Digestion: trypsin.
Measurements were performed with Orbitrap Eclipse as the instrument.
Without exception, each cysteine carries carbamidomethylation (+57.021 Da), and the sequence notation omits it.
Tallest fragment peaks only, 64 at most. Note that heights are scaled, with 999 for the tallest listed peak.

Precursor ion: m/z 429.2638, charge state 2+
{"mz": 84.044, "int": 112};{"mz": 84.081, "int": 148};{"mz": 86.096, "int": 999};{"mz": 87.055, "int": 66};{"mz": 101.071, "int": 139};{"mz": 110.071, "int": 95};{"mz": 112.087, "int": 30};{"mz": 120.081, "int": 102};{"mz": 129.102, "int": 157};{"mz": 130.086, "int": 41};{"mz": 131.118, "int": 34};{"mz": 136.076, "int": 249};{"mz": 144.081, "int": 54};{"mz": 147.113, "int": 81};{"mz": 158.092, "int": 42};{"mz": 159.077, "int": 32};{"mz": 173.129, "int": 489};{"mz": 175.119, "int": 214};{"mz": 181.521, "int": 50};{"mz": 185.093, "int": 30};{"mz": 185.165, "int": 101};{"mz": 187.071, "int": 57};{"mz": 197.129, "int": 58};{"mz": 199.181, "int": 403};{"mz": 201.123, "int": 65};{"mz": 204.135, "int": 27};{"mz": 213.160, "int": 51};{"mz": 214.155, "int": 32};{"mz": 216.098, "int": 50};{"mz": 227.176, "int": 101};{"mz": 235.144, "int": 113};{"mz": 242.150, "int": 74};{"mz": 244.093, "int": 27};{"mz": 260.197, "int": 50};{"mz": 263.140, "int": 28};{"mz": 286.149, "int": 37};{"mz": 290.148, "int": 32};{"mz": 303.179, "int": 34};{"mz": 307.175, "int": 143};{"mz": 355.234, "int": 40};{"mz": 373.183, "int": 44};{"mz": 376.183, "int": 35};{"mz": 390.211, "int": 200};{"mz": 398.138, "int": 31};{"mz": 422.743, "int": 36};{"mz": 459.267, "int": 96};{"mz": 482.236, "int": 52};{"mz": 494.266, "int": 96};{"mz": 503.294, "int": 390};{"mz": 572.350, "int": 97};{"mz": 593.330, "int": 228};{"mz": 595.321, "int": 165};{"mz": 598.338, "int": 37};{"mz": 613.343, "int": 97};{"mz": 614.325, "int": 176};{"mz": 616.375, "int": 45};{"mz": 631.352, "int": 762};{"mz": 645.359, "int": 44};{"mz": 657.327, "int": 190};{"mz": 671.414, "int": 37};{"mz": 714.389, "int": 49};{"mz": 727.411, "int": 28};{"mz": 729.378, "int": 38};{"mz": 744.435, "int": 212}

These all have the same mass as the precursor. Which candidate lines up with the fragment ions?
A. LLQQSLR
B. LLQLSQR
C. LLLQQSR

B, which is LLQLSQR. Tally of matched b and y ions: 6 for A, 8 for B and 5 for C.

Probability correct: 0.99
Ions assigned: 175.119 (y1), 303.179 (y2), 390.211 (y3), 503.294 (y4), 631.352 (y5), 744.435 (y6), 227.176 (b2), 355.234 (b3), 158.092 (y1-NH3), 286.149 (y2-NH3), 373.183 (y3-NH3), 613.343 (y5-H2O), 614.325 (y5-NH3), 307.175 (y5-H2O²⁺), 727.411 (y6-NH3), 199.181 (a2), 173.129 (int LS-CO), 201.123 (int LS), 214.155 (int LQ-CO), 216.098 (int SQ), 242.150 (int LQ), 84.044 (imm. Q-NH3), 86.096 (imm. L/I), 101.071 (imm. Q), 112.087 (imm. R-NH3)